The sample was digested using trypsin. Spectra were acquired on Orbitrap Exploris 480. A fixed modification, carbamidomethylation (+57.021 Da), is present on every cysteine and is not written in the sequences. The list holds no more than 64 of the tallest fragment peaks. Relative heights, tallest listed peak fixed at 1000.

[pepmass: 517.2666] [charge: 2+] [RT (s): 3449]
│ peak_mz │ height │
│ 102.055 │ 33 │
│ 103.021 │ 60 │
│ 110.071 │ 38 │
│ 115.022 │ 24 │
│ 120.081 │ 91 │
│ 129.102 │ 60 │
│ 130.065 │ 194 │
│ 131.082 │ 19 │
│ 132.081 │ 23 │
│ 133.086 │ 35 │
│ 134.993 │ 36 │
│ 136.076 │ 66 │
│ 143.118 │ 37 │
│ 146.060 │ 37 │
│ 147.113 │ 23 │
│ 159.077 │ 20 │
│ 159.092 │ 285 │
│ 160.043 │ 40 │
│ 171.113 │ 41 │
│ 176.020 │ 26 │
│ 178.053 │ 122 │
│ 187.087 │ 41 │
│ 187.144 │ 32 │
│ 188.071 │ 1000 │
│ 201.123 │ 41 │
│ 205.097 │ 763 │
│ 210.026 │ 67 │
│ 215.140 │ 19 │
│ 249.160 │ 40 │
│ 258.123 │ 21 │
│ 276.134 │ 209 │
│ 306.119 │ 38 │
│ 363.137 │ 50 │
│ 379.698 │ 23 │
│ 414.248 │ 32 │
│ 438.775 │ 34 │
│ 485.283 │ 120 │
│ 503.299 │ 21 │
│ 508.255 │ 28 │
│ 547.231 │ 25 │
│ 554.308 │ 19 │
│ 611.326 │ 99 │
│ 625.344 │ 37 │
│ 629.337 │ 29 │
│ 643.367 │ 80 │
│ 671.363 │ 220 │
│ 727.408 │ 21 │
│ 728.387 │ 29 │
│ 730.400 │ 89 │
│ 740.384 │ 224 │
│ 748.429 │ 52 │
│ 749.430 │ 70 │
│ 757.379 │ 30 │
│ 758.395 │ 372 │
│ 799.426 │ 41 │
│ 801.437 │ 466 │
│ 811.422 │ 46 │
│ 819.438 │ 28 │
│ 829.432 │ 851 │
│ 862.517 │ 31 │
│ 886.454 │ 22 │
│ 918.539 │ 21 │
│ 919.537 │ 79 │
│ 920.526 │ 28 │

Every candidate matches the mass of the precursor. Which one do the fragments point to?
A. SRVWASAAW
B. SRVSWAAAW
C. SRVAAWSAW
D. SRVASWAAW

C - SRVAAWSAW. How many b and y ions match? 5 for A, 5 for B, 8 for C and 6 for D.

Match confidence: firm, 99%
Peak labels:
829.432 b8
205.097 y1
801.437 a8
758.395 b7
159.092 W immonium
740.384 b7-H2O
671.363 b6
276.134 y2
485.283 b5
730.400 a7
643.367 a6
811.422 b8-H2O
171.113 internal-VA
187.087 y1-H2O
143.118 internal-VA-CO
414.248 b4
508.255 p-H2O++
379.698 b7++
258.123 y2-H2O
159.077 internal-SA
131.082 internal-SA-CO